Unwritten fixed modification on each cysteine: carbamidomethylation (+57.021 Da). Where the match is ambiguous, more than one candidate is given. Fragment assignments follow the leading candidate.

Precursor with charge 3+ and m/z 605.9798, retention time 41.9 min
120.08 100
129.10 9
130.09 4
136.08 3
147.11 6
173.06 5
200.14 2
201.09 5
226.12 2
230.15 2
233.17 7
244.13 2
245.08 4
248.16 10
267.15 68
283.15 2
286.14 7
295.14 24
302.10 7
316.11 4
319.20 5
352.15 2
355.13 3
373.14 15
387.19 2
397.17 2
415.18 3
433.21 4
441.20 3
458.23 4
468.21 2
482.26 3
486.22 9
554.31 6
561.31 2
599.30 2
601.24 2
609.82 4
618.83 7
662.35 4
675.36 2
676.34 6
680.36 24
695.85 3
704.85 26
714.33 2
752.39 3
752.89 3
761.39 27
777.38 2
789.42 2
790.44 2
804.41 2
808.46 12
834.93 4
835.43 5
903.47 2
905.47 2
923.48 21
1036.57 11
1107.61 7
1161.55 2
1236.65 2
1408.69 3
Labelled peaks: imm F at 120.08, y1-H2O at 129.10, y1-NH3 at 130.09, imm Y at 136.08, y1 at 147.11, internal-GD at 173.06, internal-EA at 201.09, y2-H2O at 230.15, internal-DK at 244.13, internal-DE at 245.08, y2 at 248.16, a2 at 267.15, internal-IGD at 286.14, b2 at 295.14, internal-GDE at 302.10, internal-DEA at 316.11, y3 at 319.20, internal-GDEA at 373.14, internal-IGDE at 415.18, internal-FIGD at 433.21, y4 at 482.26, y10++ at 554.31, y11-H2O++ at 609.82, y11++ at 618.83, y6-H2O at 662.35, y12++ at 676.34, y6 at 680.36, y13-H2O++ at 695.85, y13++ at 704.85, y14-H2O++ at 752.39, y14-H2O++ 13C at 752.89, y14++ at 761.39, y7-H2O at 790.44, y7 at 808.46, y15++ at 834.93, y15++ 13C at 835.43, y8-H2O at 905.47, y8 at 923.48, y9 at 1036.57, y10 at 1107.61, y11 at 1236.65, y13 at 1408.69
Proposed peptide: FFIGDEAIDKPTYATK (99%)
PTMs: none; Monoisotopic mass: 1814.9091 Da; Precursor error: +4.7 ppm; Matched intensity: 89%; Protein match: Actin-related protein 3B (ACTR3B, Q9P1U1); Stretches of unproven order: P11-T12

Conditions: Sample source (organism): Homo sapiens. Precursor fragmentation: HCD.